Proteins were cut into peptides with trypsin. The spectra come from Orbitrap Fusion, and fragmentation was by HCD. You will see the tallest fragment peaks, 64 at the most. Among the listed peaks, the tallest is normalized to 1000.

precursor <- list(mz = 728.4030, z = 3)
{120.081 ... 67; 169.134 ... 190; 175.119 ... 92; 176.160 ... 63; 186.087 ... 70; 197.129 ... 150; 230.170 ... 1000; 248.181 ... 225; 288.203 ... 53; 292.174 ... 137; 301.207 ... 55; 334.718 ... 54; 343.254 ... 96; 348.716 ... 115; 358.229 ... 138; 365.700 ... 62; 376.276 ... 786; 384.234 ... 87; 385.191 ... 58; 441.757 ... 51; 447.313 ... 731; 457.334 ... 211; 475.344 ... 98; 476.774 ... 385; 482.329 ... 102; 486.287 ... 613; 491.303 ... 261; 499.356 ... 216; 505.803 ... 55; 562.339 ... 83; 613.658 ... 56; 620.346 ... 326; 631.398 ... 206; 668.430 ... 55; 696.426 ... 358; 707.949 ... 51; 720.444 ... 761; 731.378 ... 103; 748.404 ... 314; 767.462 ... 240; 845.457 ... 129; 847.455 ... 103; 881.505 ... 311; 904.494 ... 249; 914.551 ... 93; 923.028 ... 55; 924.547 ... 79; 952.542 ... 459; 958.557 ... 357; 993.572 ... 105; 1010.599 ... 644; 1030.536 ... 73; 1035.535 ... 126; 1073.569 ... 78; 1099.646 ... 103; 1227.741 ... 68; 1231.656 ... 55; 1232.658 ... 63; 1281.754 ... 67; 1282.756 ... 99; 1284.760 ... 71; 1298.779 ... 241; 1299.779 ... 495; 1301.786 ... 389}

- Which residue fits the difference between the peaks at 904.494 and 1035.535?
  The separation is 131.041, consistent with methionine (M) at residue mass 131.040.

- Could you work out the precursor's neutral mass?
  2182.187 Da, where the mass equals 3 times (m/z − 1.00728).

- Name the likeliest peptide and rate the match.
  [TMT6plex]-QQPLANAPVMGVQEDK[TMT6plex]
Probability: 0.99

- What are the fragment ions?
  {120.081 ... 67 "?"; 169.134 ... 190 "?"; 175.119 ... 92 "?"; 176.160 ... 63 "?"; 186.087 ... 70 "?"; 197.129 ... 150 "?"; 230.170 ... 1000 "cleaved tag"; 248.181 ... 225 "?"; 288.203 ... 53 "?"; 292.174 ... 137 "?"; 301.207 ... 55 "?"; 334.718 ... 54 "?"; 343.254 ... 96 "?"; 348.716 ... 115 "?"; 358.229 ... 138 "b1"; 365.700 ... 62 "y4-H2O^2+"; 376.276 ... 786 "y1"; 384.234 ... 87 "?"; 385.191 ... 58 "internal PVMG"; 441.757 ... 51 "?"; 447.313 ... 731 "?"; 457.334 ... 211 "?"; 475.344 ... 98 "?"; 476.774 ... 385 "?"; 482.329 ... 102 "?"; 486.287 ... 613 "b2"; 491.303 ... 261 "y2"; 499.356 ... 216 "?"; 505.803 ... 55 "?"; 562.339 ... 83 "?"; 613.658 ... 56 "?"; 620.346 ... 326 "y3"; 631.398 ... 206 "?"; 668.430 ... 55 "a4"; 696.426 ... 358 "b4"; 707.949 ... 51 "?"; 720.444 ... 761 "?"; 731.378 ... 103 "y4-NH3"; 748.404 ... 314 "y4"; 767.462 ... 240 "b5"; 845.457 ... 129 "?"; 847.455 ... 103 "?"; 881.505 ... 311 "b6"; 904.494 ... 249 "y6"; 914.551 ... 93 "?"; 923.028 ... 55 "?"; 924.547 ... 79 "a7"; 952.542 ... 459 "b7"; 958.557 ... 357 "?"; 993.572 ... 105 "?"; 1010.599 ... 644 "?"; 1030.536 ... 73 "?"; 1035.535 ... 126 "y7"; 1073.569 ... 78 "?"; 1099.646 ... 103 "?"; 1227.741 ... 68 "?"; 1231.656 ... 55 "y9"; 1232.658 ... 63 "y9 isotope"; 1281.754 ... 67 "?"; 1282.756 ... 99 "?"; 1284.760 ... 71 "?"; 1298.779 ... 241 "?"; 1299.779 ... 495 "?"; 1301.786 ... 389 "?"}

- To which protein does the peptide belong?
  LD22662p (SNF4Agamma, Q9VDD2), residues 14 to 29.